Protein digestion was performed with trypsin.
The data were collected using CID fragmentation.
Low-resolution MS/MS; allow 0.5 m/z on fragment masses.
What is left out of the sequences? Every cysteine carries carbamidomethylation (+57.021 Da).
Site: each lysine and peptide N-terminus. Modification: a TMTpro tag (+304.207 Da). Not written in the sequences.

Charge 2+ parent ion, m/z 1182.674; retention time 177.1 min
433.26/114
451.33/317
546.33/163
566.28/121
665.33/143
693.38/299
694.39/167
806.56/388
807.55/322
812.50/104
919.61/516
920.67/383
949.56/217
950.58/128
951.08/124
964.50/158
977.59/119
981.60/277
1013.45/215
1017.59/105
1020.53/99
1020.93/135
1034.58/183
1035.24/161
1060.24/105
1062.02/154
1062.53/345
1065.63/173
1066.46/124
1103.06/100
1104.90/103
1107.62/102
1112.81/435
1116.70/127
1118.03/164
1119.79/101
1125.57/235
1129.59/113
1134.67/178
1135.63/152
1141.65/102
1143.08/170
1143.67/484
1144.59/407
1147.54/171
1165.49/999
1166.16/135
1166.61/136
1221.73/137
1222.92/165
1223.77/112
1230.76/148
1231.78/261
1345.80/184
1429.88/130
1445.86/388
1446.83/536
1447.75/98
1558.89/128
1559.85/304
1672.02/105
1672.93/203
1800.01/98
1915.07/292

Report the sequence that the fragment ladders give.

The 2+ precursor at m/z 1182.674 corresponds to a neutral mass of 2363.333 Da.

Reading the y ions from the C-terminus, with water plus a proton (19.018) as the start:
y1 451.33: +432.31 = K(+304.21)
y2 566.28: +114.95 = D
y3 665.33: +99.05 = V
y4 812.50: +147.17 = F
y(n) 1143.67: +331.17 = unidentified residues
y(n) 1230.76: +87.09 = S
y(n) 1445.86: +215.10 = a gap consistent with N + T, or Q + S
y(n) 1558.89: +113.03 = L/I
y(n) 1672.02: +113.13 = L/I
What remains between the final y ion and the whole peptide (MH+)? 692.32 = unidentified residues

b series, N-terminal residue first, counted from a proton (1.007):
b1 433.26: +432.25 = Q with the terminal +304.21
b2 546.33: +113.07 = L/I
b3 693.38: +147.05 = F
b4 806.56: +113.18 = L/I
b5 919.61: +113.05 = L/I
b6 1020.53: +100.92 = T
b7 1134.67: +114.14 = N
b8 1221.73: +87.06 = S

From these steps alone: QLFLLTNS[331.17]FVDK. Any L could be I.

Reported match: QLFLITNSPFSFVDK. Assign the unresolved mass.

331.17 = PFS (calculated 331.153)
Calculated mass 2363.339 Da; observed 2363.333 Da.

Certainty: 0.99
Ions assigned: 433.26: b1, 451.33: y1, 546.33: b2, 566.28: y2, 665.33: y3, 693.38: b3, 694.39: b3 13C, 806.56: b4, 812.50: y4, 919.61: b5, 920.67: b5 13C, 1020.53: b6, 1116.70: b7-H2O, 1134.67: b7, 1135.63: b7 13C, 1143.67: y7, 1144.59: y7 13C, 1221.73: b8, 1230.76: y8, 1445.86: y10, 1558.89: y11, 1672.02: y12, 1915.07: y14-NH3